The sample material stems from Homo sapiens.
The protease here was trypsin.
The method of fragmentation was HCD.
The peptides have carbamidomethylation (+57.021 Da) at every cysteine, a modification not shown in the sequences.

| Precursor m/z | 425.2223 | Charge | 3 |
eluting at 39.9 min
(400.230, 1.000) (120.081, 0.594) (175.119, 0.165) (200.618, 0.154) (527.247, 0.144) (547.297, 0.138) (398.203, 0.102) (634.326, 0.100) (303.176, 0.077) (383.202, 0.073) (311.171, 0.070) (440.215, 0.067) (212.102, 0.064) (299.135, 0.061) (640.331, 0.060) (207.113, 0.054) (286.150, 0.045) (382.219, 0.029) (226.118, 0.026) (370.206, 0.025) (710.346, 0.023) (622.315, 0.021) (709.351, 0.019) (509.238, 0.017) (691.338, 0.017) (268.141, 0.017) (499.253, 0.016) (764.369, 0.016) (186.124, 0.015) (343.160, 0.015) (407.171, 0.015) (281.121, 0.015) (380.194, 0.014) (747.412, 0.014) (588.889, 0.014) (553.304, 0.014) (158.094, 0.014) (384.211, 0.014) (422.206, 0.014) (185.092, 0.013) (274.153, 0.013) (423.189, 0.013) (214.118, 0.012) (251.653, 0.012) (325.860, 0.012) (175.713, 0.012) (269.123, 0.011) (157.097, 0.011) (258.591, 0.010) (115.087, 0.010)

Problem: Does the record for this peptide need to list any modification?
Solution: No, nothing to report.

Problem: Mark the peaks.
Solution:
175.119	y1
303.176	y2
400.230	y3
200.618	y3^2+
547.297	y4
274.153	y4^2+
634.326	y5
747.412	y6
185.092	b2
299.135	b3
398.203	b4
527.247	b5
640.331	b6
158.094	y1-NH3
286.150	y2-NH3
382.219	y3-H2O
383.202	y3-NH3
281.121	b3-H2O
380.194	b4-H2O
509.238	b5-H2O
622.315	b6-H2O
709.351	b7-H2O
157.097	a2
370.206	a4
499.253	a5
186.124	internal-NV-CO
212.102	internal-PN
214.118	internal-NV
226.118	internal-PQ
311.171	internal-PNV
343.160	internal-NVE
440.215	internal-PNVE
120.081	F immonium

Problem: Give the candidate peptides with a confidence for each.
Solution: SPNVELSFPQR
Estimated probability: 99%

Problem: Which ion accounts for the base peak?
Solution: The peak at m/z 400.230 is y3: the last 3 residues (PQR), charge 1+.

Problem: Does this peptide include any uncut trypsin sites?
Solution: Zero missed sites.